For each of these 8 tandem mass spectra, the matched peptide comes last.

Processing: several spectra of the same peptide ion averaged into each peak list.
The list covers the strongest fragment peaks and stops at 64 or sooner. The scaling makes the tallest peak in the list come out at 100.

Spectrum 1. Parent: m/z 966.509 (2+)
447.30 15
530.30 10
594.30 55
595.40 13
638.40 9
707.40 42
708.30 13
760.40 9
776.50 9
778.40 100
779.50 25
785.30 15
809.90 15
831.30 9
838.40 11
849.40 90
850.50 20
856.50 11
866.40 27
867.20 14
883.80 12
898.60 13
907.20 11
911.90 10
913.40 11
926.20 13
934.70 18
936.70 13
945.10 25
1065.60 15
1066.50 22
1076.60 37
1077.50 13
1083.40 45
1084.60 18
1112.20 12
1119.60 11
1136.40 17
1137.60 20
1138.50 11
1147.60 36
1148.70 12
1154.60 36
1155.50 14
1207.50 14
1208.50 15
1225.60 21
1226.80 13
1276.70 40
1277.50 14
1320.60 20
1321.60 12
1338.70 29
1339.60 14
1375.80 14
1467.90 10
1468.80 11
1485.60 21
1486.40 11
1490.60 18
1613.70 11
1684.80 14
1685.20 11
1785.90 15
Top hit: TVLQDVEANIAALM(ox)QATK (prob. 99%)
Marked peaks: 447.30 is y4; 594.30 is y5; 595.40 is y5 iso1; 638.40 is b6-H2O; 707.40 is y6; 708.30 is y6 iso1; 760.40 is y7-H2O; 778.40 is y7; 779.50 is y7 iso1; 785.30 is b7; 809.90 is y15^2; 838.40 is b8-H2O; 849.40 is y8; 850.50 is y8 iso1; 856.50 is b8; 866.40 is y16^2; 1065.60 is b10-H2O; 1066.50 is b10-NH3; 1076.60 is y10; 1077.50 is y10 iso1; 1083.40 is b10; 1084.60 is b10 iso1; 1137.60 is b11-NH3; 1138.50 is b11-NH3 iso1; 1147.60 is y11; 1148.70 is y11 iso1; 1154.60 is b11; 1155.50 is b11 iso1; 1208.50 is b12-NH3; 1225.60 is b12; 1276.70 is y12; 1277.50 is y12 iso1; 1320.60 is b13-H2O; 1321.60 is b13-H2O iso1; 1338.70 is b13; 1339.60 is b13 iso1; 1375.80 is y13; 1468.80 is b14-NH3; 1485.60 is b14; 1486.40 is b14 iso1; 1490.60 is y14; 1613.70 is b15; 1684.80 is b16; 1785.90 is b17

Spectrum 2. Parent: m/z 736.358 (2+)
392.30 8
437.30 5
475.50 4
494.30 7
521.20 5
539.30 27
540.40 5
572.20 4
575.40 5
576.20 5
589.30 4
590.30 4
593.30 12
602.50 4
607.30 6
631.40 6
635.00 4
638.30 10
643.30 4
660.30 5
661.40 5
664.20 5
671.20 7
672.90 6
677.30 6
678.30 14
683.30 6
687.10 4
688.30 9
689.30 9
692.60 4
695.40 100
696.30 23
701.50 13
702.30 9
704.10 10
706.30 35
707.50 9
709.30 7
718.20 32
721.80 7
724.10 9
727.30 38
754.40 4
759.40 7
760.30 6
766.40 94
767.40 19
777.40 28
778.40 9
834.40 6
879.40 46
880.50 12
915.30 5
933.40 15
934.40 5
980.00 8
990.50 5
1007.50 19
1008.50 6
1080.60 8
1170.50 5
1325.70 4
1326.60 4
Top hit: VSDYQIAGVM(ox)SGTK (prob. 99%)
Marked peaks: 392.30 is y4; 437.30 is a4; 521.20 is y5-H2O; 539.30 is y5; 540.40 is y5 iso1; 576.20 is b5-NH3; 593.30 is b5; 638.30 is y6; 643.30 is y12^2; 677.30 is y7-H2O; 678.30 is a6 or y7-NH3; 688.30 is b6-H2O; 695.40 is y7; 696.30 is y7 iso1; 706.30 is b6; 727.30 is precursor-H2O^2; 759.40 is b7-H2O; 766.40 is y8; 767.40 is y8 iso1; 777.40 is b7; 778.40 is b7 iso1; 834.40 is b8; 879.40 is y9; 880.50 is y9 iso1; 933.40 is b9; 934.40 is b9 iso1; 990.50 is y10-NH3; 1007.50 is y10; 1008.50 is y10 iso1; 1080.60 is b10; 1170.50 is y11; 1325.70 is b13; 1326.60 is b13 iso1

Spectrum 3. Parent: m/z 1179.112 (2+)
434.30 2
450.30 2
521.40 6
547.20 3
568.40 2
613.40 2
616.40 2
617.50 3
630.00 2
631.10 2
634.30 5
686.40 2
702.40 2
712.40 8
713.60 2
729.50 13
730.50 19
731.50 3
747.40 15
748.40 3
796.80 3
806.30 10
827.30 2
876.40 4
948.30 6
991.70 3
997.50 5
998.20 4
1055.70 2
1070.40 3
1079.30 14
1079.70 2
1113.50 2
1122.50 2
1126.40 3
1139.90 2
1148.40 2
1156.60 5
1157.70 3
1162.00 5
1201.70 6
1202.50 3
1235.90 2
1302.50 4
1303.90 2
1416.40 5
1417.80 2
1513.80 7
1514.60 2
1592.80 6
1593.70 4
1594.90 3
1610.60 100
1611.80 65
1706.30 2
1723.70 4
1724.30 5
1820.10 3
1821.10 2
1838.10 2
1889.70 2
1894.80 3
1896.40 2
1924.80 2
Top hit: TVYVGNLPPNTPIDEILSC(cam)VR (prob. 99%)
Marked peaks: 434.30 is y3; 521.40 is y4; 729.50 is b7-H2O or y6-H2O; 730.50 is b7-NH3 or y6-NH3; 747.40 is b7 or y6; 806.30 is y14^2; 876.40 is y7; 991.70 is y8; 997.50 is y18^2; 1079.30 is y19^2; 1156.60 is b11; 1157.70 is b11 iso1; 1201.70 is y10; 1202.50 is y10 iso1; 1302.50 is y11; 1513.80 is y13; 1610.60 is y14 or b15; 1838.10 is y16; 1894.80 is y17

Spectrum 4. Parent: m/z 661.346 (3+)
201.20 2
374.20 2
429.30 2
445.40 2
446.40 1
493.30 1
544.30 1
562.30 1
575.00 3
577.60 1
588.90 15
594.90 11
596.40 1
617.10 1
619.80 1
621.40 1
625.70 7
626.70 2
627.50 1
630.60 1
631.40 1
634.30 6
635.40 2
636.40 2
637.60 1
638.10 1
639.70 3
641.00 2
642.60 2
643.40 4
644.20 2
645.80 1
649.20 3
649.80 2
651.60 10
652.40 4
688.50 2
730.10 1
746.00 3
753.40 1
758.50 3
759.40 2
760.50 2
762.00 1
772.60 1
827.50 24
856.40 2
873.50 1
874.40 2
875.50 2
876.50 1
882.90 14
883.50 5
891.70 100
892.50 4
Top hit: TVQYDNIYLNLSEKPGK (prob. 99%)
Marked peaks: 575.00 is y10^2; 588.90 is y15-H2O^3; 594.90 is y15^3; 746.00 is y13^2; 758.50 is y7; 827.50 is y14^2; 882.90 is y15-NH3^2 or y15-H2O^2; 891.70 is y15^2

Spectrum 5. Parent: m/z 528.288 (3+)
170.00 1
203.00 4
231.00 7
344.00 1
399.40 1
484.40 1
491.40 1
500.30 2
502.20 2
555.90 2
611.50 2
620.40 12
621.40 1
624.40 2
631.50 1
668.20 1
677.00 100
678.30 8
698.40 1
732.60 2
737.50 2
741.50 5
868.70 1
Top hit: TELEEIMLLNLHK (prob. 99%)
Marked peaks: 203.00 is a2; 231.00 is b2; 555.90 is y9^2; 611.50 is y10-H2O^2; 620.40 is y10^2; 624.40 is y5; 677.00 is y11^2; 737.50 is y6; 741.50 is y12^2

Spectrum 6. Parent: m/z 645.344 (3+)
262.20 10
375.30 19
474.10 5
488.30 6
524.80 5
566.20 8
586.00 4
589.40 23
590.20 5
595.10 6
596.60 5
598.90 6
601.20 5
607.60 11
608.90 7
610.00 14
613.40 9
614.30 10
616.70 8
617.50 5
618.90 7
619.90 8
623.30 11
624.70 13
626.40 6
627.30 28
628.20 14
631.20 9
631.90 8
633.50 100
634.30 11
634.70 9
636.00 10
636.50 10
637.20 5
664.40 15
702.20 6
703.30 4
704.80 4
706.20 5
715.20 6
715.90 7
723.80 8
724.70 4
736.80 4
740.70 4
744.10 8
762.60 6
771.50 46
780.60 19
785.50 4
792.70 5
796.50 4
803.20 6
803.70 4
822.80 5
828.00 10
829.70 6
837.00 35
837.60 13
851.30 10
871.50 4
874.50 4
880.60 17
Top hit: TNTLNSSIDNATLTILSR (prob. 90%)
Marked peaks: 262.20 is y2; 375.30 is y3; 488.30 is y4; 566.20 is b11^2; 589.40 is y5; 608.90 is y11^2; 613.40 is b6-H2O; 614.30 is b6-NH3; 616.70 is b12^2; 631.20 is b6; 664.40 is b13-H2O^2; 723.80 is b14^2; 771.50 is b15-H2O^2; 780.60 is b15^2; 785.50 is y7-H2O; 828.00 is b16-H2O^2; 837.00 is b16^2; 874.50 is y8; 880.60 is b17^2

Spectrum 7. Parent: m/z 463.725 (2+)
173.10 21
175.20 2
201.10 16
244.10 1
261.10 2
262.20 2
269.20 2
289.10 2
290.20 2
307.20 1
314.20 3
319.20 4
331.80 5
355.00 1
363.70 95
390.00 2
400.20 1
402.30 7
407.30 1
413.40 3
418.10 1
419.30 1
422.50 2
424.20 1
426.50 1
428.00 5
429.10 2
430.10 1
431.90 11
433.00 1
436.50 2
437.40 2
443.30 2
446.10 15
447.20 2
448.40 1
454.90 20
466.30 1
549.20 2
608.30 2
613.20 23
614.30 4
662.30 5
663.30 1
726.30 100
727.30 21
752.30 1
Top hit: TVLM(ox)M(ox)GSR (prob. 99%)
Marked peaks: 173.10 is a2; 201.10 is b2; 262.20 is y2; 314.20 is b3; 319.20 is y3; 363.70 is y6^2; 413.40 is y7^2; 454.90 is precursor-H2O^2; 613.20 is y5; 614.30 is y5 iso1; 726.30 is y6; 727.30 is y6 iso1

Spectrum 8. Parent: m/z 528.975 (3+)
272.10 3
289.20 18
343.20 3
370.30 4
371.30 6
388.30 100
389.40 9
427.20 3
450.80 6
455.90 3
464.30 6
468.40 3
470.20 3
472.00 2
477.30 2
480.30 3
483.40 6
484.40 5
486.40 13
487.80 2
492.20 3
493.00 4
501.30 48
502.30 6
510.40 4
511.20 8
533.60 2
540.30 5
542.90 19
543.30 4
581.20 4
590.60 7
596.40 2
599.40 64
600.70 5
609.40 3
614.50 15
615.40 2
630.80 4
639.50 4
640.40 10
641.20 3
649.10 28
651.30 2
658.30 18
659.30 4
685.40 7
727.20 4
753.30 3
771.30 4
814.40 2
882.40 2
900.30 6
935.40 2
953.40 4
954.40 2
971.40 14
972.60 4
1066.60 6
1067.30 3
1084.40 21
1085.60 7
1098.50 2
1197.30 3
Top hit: WTTVAVLEALLVNR (prob. 99%)
Marked peaks: 289.20 is y2; 388.30 is y3; 389.40 is y3 iso1; 450.80 is b8^2; 464.30 is y8^2; 470.20 is b4-H2O; 486.40 is b9^2; 501.30 is y4; 502.30 is y4 iso1; 542.90 is b10^2; 596.40 is y5-H2O; 614.50 is y5; 615.40 is y5 iso1; 649.10 is b12^2; 658.30 is b6; 659.30 is b6 iso1; 685.40 is y6; 771.30 is b7; 814.40 is y7; 971.40 is b9; 972.60 is b9 iso1; 1084.40 is b10; 1085.60 is b10 iso1

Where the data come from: The specimen is from Schizosaccharomyces pombe. The technique used to fragment the peptides was CID. Fragment m/z values are accurate only to about 0.5.